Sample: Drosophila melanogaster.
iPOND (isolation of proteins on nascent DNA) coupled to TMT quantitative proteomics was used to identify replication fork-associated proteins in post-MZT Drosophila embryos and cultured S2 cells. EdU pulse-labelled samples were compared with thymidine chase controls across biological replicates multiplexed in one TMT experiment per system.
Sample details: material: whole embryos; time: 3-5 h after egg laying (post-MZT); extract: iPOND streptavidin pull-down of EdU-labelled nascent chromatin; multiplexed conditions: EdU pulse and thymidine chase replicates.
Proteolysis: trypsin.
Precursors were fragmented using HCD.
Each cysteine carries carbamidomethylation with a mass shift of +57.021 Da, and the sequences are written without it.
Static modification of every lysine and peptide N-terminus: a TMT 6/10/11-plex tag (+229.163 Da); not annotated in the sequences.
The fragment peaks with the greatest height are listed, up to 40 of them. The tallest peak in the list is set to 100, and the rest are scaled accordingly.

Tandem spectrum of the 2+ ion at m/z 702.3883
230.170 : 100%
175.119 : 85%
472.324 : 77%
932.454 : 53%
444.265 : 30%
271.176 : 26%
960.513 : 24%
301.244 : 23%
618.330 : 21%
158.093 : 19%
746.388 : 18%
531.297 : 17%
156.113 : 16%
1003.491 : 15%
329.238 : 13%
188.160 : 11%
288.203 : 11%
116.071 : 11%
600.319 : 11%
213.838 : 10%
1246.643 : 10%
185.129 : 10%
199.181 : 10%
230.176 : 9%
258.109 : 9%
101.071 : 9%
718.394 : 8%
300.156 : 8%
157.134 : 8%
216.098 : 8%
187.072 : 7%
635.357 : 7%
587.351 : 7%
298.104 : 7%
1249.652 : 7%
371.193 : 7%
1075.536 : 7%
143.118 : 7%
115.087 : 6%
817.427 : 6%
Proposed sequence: VDSSQADALIR (almost certain, 99%)
Formula: C56[13C]4H103N16[15N]O21 | Precursor mass error: +0.1 ppm | Cleavages seen: 10 of 10 | Neutral mass: 1402.762 Da
Explained peaks: {"y1": 175.119, "y2": 288.203, "y4": 472.324, "y5": 587.351, "y9": 960.513, "y10": 1075.536, "b1": 329.238, "b2": 444.265, "b3": 531.297, "b4": 618.330, "b5": 746.388, "b6": 817.427, "b7": 932.454, "b8": 1003.491, "y1-NH3": 158.093, "y2-NH3": 271.176, "b4-H2O": 600.319, "a1": 301.244, "a5": 718.394, "int AL-CO": 157.134, "int AL": 185.129, "int AD": 187.072, "int SQ": 216.098, "int ADA": 258.109, "int DAL": 300.156, "int ADAL": 371.193, "Q immonium": 101.071, "cleaved tag": 230.170}